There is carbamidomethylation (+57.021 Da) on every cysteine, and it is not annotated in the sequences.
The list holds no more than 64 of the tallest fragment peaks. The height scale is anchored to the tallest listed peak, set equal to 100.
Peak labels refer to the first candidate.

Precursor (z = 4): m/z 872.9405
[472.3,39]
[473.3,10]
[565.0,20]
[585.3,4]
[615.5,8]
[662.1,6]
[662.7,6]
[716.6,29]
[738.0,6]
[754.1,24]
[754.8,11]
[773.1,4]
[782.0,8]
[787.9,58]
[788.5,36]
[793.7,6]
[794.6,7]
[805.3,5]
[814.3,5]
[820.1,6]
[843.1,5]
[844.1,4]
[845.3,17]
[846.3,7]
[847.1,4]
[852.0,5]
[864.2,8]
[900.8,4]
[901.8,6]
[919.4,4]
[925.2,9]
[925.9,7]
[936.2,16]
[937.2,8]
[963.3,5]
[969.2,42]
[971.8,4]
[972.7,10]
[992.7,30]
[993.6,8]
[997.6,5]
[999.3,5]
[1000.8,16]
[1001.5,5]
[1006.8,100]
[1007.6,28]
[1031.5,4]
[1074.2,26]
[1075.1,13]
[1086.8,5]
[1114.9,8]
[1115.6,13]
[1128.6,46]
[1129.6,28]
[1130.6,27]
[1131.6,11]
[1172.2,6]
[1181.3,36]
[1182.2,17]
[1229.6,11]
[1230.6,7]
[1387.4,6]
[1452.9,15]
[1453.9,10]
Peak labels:
472.3 → y4
473.3 → y4 isotope
565.0 → y10(2+)
585.3 → y5
787.9 → b21(3+)
845.3 → y7
846.3 → y7 isotope
925.2 → b25(3+)
936.2 → b17(2+)
969.2 → b26(3+)
992.7 → b18(2+)
1006.8 → b27(3+)
1031.5 → y9
1074.2 → b19(2+)
1128.6 → y10
1129.6 → y10 isotope
1181.3 → b21(2+)
1229.6 → y11
1230.6 → y11 isotope
1387.4 → b25(2+)
1452.9 → b26(2+)
Sequence: DNADIKDSIHSFMPIGEIYLTPSVEMIPEVK [almost certain, 99%]
Modified residues: none; Elemental formula: C156H246N36O50S2; Calculated monoisotopic mass: 3487.7255 Da; Error: +2.1 ppm; Intensity explained: 56%; Cleavages seen: 10 of 30; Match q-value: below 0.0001

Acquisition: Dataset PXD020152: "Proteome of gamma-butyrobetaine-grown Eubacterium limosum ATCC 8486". Taxonomy: Eubacterium limosum. The sample: strain: ATCC 8486; genome: CP019962.1; material: cells; treatment: gamma-butyrobetaine as growth substrate; dose: 50 mM; medium: defined anaerobic low salt medium. Proteolysis was carried out with trypsin. Acquisition instrument: Orbitrap Fusion. The fragment scans are low resolution (about ±0.5 m/z).